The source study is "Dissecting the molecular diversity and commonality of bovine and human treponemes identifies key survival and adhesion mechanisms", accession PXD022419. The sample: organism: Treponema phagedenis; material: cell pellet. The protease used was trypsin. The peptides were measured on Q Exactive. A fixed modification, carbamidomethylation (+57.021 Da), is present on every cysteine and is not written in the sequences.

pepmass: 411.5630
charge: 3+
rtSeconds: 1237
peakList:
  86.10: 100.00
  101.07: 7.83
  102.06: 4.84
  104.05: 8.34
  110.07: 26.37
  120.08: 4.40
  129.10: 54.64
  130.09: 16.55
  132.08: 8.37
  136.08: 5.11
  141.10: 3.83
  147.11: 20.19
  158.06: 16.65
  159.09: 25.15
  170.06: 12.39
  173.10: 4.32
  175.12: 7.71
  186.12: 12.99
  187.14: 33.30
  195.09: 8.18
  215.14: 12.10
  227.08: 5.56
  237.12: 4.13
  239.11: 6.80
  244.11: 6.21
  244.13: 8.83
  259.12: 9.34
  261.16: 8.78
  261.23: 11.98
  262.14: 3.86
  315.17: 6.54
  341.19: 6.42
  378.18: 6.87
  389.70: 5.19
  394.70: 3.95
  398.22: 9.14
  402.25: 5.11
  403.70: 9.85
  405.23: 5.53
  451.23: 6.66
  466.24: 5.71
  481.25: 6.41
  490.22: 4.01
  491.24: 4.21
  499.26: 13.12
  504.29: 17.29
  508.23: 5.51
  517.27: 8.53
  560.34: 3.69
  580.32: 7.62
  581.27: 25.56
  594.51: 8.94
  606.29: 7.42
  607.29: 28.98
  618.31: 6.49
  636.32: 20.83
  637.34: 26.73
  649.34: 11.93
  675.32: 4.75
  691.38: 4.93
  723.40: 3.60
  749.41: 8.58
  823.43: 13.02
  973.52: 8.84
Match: LQEILHTHNK
Certainty: 99%
Cleavages seen: 6 of 9 | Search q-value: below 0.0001 | Precursor neutral mass: 1231.667 Da
Peaks accounted for: y1 (147.11), y2 (261.16), y3 (398.22), y4 (499.26), y5 (636.32), y6 (749.41), y1-H2O (129.10), y1-NH3 (130.09), y2-NH3 (244.13), y4-H2O (481.25), y5-H2O (618.31), y8-H2O (973.52), internal-HTHN (490.22), imm(L/I) (86.10), imm(Q) (101.07), imm(E) (102.06), imm(H) (110.07)